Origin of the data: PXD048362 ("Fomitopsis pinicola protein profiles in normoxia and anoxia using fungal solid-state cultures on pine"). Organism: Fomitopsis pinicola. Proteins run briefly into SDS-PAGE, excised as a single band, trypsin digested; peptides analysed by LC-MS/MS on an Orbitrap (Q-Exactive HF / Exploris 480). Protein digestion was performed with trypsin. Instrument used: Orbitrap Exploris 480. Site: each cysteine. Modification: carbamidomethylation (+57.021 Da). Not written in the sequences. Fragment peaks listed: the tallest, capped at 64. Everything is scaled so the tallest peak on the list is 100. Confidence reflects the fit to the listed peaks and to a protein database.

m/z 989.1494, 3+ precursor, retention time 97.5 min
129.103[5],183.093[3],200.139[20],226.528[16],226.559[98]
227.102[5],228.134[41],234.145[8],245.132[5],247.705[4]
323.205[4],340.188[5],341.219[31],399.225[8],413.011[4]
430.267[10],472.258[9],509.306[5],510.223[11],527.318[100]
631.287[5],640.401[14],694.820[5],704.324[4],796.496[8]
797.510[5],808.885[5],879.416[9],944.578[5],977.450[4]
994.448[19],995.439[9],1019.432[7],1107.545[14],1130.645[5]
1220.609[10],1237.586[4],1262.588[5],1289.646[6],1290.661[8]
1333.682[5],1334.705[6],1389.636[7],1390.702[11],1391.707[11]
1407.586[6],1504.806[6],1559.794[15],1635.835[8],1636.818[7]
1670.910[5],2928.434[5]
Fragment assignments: 510.22: b10-NH3 2+, 631.29: b12-NH3 2+, 694.82: b13-H2O 2+, 879.42: y7, 994.45: y8, 1019.43: b10-NH3, 1107.55: y9, 1220.61: y10, 1333.68: y11, 1389.64: b13-NH3, 1559.79: y13
Proposed peptides:
#1 QHTEGGHFAALEQPELLLDDVEDFVR | about even, 60%
Observed mass: 2964.426 Da
Likely co-fragmented peptide: NIIMLTCDAFGVLPPVSK/2 at m/z 988.02, with 228.13: b2, 234.15: y2, 341.22: b3, 430.27: y4, 472.26: b4, 527.32: y5, 640.40: y6, 1289.65: y12, 1390.70: y13